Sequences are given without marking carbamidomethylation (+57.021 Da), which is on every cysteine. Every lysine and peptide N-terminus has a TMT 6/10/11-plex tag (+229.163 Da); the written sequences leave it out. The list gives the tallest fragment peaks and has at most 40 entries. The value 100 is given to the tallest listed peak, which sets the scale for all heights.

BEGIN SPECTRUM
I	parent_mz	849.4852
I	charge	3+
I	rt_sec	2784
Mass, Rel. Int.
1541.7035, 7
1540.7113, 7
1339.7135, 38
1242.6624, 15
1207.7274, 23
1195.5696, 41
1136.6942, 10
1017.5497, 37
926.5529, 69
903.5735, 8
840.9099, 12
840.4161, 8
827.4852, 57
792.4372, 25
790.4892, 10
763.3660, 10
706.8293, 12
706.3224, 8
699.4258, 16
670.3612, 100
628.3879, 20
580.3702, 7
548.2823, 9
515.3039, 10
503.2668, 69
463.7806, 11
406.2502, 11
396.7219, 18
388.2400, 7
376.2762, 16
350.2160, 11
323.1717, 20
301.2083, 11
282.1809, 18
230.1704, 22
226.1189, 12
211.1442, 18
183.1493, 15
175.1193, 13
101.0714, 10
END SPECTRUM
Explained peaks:
  175.1193 y1 +R
  792.4372 y8
  396.7219 y8^2
  1017.5497 y11 +PGA
  1242.6624 y13 +PQ
  1339.7135 y14 +P
  670.3612 y14^2
  515.3039 b3 +EGV
  628.3879 b4 +L
  699.4258 b5 +A
  827.4852 b6 +Q
  926.5529 b7 +V
  1136.6942 b9 +PL
  1207.7274 b10 +A
  388.2400 a2
  183.1493 internal-PL-28
  211.1442 internal-PL
  226.1189 internal-PQ
  282.1809 internal-PLA
  323.1717 internal-PPQ
  548.2823 internal-PPQPGA
  101.0714 imm(Q)
  230.1704 intact tag
Best match: EGVLAQVPLAPPQPGAPPSPAPAR
Conf.: highly likely
Chemical formula: C113[13C]4H189N30[15N]O32
Error: +4.6 ppm
Matched intensity: 69%
Bonds covered: 11 of 23
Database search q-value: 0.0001

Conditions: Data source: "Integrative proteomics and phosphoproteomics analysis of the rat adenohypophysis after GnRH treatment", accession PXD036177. The specimen is from Rattus norvegicus. Experimental condition: material: adenohypophysis; multiplexed conditions: negative control and GnRH (gonadorelin) treated. The peptides come from proteins digested with trypsin. Fragmentation was carried out by HCD, with Q Exactive HF as the instrument.